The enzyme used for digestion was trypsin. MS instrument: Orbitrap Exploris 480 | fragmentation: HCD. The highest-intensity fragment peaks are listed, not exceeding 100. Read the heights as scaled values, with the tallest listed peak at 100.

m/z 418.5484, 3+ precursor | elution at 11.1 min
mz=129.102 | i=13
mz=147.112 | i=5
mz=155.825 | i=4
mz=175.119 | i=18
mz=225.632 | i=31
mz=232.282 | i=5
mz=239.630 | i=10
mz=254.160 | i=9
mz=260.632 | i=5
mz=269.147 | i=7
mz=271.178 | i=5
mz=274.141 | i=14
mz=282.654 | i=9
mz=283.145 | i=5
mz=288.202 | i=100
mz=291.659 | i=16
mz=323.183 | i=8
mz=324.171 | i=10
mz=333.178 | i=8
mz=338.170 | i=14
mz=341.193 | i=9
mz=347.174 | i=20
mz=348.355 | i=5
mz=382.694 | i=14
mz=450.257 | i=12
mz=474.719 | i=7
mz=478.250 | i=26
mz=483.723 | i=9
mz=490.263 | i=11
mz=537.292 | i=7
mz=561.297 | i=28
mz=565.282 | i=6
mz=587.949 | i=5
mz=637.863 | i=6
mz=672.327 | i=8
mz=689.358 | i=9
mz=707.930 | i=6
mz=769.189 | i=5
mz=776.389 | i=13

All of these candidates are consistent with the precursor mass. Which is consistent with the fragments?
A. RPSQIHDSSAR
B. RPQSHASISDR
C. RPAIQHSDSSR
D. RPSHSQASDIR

D - RPSHSQASDIR. Matched b and y ion counts: 3 for A, 4 for B, 2 for C and 15 for D.

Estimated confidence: 0.99
Interpreted peaks: y(2) at 288.202, y(5) at 561.297, b(4) at 478.250, b(6)(2+) at 347.174, y(1) at 175.119, b(5)-H2O(2+) at 274.141, b(6)-H2O(2+) at 338.170, b(7)(2+) at 382.694, y(7) at 776.389, a(4) at 450.257, y(4) at 490.263, b(3)-NH3 at 324.171, b(4)(2+) at 239.630, b(9)(2+) at 483.723, y(6) at 689.358, b(2) at 254.160, b(3) at 341.193, y(6)-NH3 at 672.327, b(3)-H2O at 323.183, a(5) at 537.292, b(9)-H2O(2+) at 474.719, b(5) at 565.282, b(5)(2+) at 283.145, y(2)-NH3 at 271.178